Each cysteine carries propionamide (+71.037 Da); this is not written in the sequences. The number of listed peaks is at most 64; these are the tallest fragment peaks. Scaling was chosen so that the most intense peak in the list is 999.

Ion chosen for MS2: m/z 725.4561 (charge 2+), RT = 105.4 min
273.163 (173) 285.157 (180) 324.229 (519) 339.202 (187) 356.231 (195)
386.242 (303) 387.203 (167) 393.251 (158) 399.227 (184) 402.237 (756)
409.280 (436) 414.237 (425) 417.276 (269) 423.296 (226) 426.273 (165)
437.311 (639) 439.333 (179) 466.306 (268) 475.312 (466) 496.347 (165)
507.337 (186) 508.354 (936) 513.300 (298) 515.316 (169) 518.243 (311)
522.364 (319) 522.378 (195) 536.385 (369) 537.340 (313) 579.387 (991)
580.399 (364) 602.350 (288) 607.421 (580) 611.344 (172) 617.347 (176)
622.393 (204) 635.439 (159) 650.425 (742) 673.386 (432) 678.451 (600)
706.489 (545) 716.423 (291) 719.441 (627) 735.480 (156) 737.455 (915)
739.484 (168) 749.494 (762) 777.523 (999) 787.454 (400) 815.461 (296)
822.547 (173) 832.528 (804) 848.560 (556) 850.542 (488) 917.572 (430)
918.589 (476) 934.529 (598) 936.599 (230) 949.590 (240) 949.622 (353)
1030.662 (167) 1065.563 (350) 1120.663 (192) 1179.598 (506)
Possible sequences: {"VVPILLAAASLVGGGL": "99%"}
PTMs: none; Elemental formula: C68H120N16O18; Precursor mass error: +0.7 ppm; Matched intensity: 32%; Backbone bonds with an ion: 8 of 15; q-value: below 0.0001; Observed mass: 1448.898 Da; Order not shown by the fragments: V1-I4, V12-L16
Explained peaks: 777.523 [b8] | 579.387 [PILLAA internal] | 402.237 [y5] | 437.311 [PILL internal] | 848.560 [b9] | 706.489 [b7] | 324.229 [PIL internal] | 409.280 [b4] | 673.386 [y8] | 917.572 [b10-H2O] | 522.364 [b5] | 815.461 [y10] | 602.350 [y7] | 423.296 [VPIL internal] | 285.157 [y4-H2O] | 515.316 [y6] | 1030.662 [b11-H2O]

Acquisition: Organism(s): Homo sapiens. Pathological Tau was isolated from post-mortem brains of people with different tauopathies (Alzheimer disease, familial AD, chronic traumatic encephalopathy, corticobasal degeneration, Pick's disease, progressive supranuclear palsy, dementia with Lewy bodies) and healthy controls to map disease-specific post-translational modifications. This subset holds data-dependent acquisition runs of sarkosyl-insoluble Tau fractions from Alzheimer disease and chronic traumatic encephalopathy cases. Sample conditions: material: cerebral cortex; clinical group: chronic traumatic encephalopathy; extract: sarkosyl-insoluble fraction. Enzyme: trypsin. Spectra were acquired on timsTOF Pro.